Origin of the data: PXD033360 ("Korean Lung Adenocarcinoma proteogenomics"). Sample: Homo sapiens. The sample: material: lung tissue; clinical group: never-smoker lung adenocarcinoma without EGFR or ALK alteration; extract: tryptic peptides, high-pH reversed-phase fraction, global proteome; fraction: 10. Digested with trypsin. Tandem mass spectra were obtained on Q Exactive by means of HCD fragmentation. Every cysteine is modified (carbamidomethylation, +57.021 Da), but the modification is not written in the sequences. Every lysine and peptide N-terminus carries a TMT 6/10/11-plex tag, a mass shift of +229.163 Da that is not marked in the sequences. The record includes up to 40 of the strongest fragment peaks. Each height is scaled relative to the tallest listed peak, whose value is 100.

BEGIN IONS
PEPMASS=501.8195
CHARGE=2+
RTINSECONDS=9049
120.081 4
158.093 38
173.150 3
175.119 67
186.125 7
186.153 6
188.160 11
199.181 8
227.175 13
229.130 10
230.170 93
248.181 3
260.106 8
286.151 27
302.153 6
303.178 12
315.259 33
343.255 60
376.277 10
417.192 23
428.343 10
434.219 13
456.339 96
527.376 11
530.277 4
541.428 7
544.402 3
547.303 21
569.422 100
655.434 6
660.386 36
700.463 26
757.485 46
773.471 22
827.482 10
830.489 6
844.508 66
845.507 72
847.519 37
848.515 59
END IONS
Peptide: LLLMGAR (almost certain)
Elemental formula: C42[13C]4H84N11[15N]O10S | Matched intensity: 69% | Cleavages seen: 6 of 6 | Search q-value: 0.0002 | From protein: Apolipoprotein B-100 (APOB, P04114) | Order taken from the database: none
Ions assigned:
158.09 y_1-NH3
175.12 y_1
199.18 internal LL-CO
227.18 internal LL
229.13 y_2-NH3
230.17 cleaved tag
260.11 internal MGA
286.15 y_3-NH3
302.15 internal LMG
303.18 y_3
315.26 a_1
343.26 b_1
417.19 y_4-NH3
428.34 a_2
434.22 y_4
456.34 b_2
530.28 y_5-NH3
541.43 a_3
547.30 y_5
569.42 b_3
660.39 y_6
700.46 b_4
757.49 b_5